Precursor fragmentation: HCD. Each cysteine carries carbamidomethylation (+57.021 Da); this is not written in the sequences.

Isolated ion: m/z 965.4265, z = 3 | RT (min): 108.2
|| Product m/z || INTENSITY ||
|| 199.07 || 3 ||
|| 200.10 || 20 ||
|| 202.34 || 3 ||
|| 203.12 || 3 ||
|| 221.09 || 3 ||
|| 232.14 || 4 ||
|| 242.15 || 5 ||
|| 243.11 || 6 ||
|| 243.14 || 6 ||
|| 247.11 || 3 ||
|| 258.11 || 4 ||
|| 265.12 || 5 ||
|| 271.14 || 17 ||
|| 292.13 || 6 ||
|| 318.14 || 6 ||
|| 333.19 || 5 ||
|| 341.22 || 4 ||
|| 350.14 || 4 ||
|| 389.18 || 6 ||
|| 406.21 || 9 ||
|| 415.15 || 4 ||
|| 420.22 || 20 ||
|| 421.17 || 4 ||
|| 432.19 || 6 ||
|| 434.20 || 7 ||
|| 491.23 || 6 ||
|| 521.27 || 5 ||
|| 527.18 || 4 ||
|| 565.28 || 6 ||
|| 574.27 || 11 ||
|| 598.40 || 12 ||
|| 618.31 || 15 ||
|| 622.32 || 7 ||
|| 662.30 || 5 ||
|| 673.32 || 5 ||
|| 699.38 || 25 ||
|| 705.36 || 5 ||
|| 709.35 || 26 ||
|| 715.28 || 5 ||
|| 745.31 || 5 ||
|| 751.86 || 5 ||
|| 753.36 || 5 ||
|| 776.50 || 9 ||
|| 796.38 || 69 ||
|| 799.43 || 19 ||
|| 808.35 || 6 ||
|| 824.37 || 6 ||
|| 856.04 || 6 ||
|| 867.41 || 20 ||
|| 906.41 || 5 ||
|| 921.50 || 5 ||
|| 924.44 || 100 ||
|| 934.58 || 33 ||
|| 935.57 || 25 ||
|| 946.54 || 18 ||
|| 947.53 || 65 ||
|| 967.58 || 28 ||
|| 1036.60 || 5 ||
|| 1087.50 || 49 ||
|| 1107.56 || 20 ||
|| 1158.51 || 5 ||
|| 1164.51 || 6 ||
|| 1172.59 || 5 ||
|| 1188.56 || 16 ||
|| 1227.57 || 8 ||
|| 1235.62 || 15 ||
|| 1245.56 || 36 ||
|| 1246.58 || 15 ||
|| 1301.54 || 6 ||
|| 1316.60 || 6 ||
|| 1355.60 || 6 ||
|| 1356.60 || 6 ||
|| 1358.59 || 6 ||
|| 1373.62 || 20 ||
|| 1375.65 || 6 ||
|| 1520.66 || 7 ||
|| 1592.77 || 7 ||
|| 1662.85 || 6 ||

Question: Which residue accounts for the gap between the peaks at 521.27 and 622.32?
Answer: The match is threonine (T): gap 101.05, residue mass 101.05.

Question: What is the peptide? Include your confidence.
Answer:
1) GAAAYGTSSYTAQEYGAGTYGASSTTSTGR [near certain]

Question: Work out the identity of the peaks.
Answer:
ion	m/z
b3+	200.10
internal-YG	221.09
y2+	232.14
a4+	243.14
internal-YT-H2O	247.11
internal-QE	258.11
internal-YT	265.12
b4+	271.14
internal-AYG	292.13
y3+	333.19
internal-EYG	350.14
a5+	406.21
y4+	420.22
internal-QEY	421.17
b5+	434.20
b6+	491.23
y5+	521.27
b7-H2O+	574.27
y6+	622.32
y7+	709.35
y8+	796.38
y17-H2O++	824.37
y9+	867.41
y10+	924.44
y11+	1087.50
y12+	1188.56
y13-H2O+	1227.57
y13+	1245.56
y14+	1316.60
y15-H2O+	1355.60
y15-NH3+	1356.60
b14+	1358.59
y15+	1373.62

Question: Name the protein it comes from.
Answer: Probable ATP-dependent RNA helicase DDX17 (DDX17, Q92841), residues 641 to 670.

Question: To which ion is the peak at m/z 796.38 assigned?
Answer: The ion y8+ gives the peak at m/z 796.38; it corresponds to the last 8 residues (SSTTSTGR), charge 1+.